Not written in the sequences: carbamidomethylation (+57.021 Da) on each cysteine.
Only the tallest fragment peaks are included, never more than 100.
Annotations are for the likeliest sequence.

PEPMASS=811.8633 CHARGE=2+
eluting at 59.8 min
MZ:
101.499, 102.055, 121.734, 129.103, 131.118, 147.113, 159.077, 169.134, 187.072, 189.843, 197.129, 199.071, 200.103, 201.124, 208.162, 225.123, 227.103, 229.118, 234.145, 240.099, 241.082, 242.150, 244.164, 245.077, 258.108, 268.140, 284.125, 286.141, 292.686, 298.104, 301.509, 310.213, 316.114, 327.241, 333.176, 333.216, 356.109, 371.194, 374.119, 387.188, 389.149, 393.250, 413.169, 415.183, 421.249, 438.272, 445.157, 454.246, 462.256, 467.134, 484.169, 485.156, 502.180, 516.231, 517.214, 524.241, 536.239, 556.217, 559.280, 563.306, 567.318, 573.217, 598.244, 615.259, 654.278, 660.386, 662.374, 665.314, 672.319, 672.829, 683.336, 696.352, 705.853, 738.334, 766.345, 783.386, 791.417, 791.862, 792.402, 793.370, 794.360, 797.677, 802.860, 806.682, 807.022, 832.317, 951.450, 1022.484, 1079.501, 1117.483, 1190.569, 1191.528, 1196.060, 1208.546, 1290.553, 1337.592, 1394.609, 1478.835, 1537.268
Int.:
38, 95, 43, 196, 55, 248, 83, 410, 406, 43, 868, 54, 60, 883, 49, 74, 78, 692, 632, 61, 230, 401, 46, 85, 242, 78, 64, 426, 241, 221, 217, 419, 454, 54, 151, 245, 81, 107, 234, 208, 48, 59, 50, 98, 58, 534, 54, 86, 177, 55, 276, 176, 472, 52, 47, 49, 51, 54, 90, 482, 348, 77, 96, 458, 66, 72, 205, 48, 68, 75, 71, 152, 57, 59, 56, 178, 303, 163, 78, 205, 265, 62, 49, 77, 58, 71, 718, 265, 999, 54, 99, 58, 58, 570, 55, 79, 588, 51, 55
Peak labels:
147.11	y1
234.15	y2
333.22	y3
462.26	y4
563.31	y5
662.37	y6
791.42	y7
951.45	y8
1022.48	y9
1079.50	y10
1208.55	y11
1337.59	y12
1394.61	y13
229.12	b2
286.14	b3
415.18	b4
832.32	b8
129.10	y1-H2O
1191.53	y11-NH3
654.28	b7-H2O
201.12	a2
387.19	a4
802.86	prec-H2O^2+
159.08	int(EG-CO)
187.07	int(EG)
240.10	int(EGA-H2O)
258.11	int(EGA)
298.10	int(EGE-H2O)
316.11	int(EGE)
389.15	int(CEV)
445.16	int(EGEE)
102.06	immonium E
Top candidate: VEGEEGACEVTEVSK
Confidence in the match: high, 99%
Modified residues: only the fixed ones
Formula: C65H107N17O29S
Calculated monoisotopic mass: 1621.7141 Da
Precursor mass error: -1.3 ppm
Backbone bonds with an ion: 13 of 14
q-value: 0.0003
Protein: Activator of 90 kDa heat shock protein ATPase homolog 1 (AHSA1, E1C123)
Residues: 49-63
Observed mass: 1621.712 Da
Order not shown by the fragments: V1-E2

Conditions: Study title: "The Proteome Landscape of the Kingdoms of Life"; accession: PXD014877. Recorded for this sample: organism: Gallus gallus; fraction: high-pH fraction 7. The proteins had been digested by trypsin. Run on Q Exactive, fragmented with HCD.